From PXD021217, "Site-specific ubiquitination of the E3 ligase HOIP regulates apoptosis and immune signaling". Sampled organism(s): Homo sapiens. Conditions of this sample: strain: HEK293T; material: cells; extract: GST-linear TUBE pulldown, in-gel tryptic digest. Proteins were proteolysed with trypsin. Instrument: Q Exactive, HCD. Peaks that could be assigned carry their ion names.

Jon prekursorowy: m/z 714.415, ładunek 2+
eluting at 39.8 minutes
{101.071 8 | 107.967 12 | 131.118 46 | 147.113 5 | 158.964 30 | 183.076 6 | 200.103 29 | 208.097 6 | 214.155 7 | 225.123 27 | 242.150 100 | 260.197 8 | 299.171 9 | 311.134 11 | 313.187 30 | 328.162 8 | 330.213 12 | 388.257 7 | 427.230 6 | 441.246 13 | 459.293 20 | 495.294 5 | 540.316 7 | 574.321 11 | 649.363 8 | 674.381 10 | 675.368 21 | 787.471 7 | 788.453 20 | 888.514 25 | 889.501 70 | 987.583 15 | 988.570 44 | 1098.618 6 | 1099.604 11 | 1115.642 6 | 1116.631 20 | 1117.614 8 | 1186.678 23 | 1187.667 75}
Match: not identified